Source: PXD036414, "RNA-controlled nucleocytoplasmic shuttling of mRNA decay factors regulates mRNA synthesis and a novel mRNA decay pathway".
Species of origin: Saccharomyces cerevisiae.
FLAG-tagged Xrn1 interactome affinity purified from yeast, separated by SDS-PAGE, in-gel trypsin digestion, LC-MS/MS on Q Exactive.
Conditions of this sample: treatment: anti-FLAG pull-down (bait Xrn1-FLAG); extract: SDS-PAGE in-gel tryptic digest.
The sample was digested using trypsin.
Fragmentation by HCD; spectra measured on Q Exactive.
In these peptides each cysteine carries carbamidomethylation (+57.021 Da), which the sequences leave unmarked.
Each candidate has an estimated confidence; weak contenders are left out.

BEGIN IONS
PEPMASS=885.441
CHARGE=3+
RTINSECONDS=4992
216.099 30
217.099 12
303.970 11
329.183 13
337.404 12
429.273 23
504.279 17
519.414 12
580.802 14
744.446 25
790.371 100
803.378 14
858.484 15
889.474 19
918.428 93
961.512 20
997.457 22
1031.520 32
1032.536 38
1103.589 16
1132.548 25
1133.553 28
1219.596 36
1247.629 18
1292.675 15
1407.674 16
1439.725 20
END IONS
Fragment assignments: y7 790.371; y8 918.428; y11 1219.596; y9 1031.520; int NT 216.099; b6 744.446; b11 1247.629; y4 504.279; y13 1407.674; b7 858.484; b10++ 580.802; int INT 329.183
Assignment: LRDFVINTNSSSTSTLQGNDSLER [90%]
Modifications: none; Molecular formula: C109H180N34O43; Monoisotopic mass: 2653.2944 Da; Matched intensity: 59%; Organism: Saccharomyces cerevisiae; Residues whose order the peaks leave open: L1-I6, T8-S10, S12-T13, S14-T15, G18-D20, S21-R24